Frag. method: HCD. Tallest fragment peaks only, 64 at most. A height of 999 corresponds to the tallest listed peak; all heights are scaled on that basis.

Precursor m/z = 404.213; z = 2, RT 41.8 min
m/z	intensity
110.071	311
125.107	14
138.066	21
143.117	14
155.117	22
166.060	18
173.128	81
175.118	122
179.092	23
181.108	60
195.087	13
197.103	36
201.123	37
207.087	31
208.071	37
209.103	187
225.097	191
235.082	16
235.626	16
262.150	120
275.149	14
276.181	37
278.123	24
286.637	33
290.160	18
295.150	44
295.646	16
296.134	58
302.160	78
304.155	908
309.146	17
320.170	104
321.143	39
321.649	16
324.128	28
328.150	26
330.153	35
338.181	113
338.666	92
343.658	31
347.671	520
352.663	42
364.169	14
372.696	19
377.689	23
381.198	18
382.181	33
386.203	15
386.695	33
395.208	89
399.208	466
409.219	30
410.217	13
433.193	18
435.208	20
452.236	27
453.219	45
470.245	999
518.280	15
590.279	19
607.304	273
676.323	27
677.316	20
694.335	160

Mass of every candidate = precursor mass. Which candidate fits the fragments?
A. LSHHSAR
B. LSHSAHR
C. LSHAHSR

Best fit: C
In terms of matched b and y ions, the counts are 9 for A, 9 for B and 12 for C.

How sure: 99%
Peak assignments:
470.245: y_4
304.155: y_5++
347.671: y_6++
399.208: y_3
110.071: immonium H
607.304: y_5
225.097: internal SH
209.103: internal HA
694.335: y_6
175.118: y_1
262.150: y_2
338.181: b_3
320.170: b_3-H2O
338.666: y_6-H2O++
395.208: parent-H2O++
173.128: a_2
181.108: internal HA-CO
296.134: internal SHA
453.219: y_4-NH3
295.150: y_5-H2O++
201.123: b_2
197.103: internal SH-CO
382.181: y_3-NH3
207.087: internal SH-H2O
409.219: b_4
676.323: y_6-H2O
452.236: y_4-H2O
278.123: internal SHA-H2O
590.279: y_5-NH3
381.198: y_3-H2O
433.193: internal SHAH
295.646: y_5-NH3++
235.626: y_4++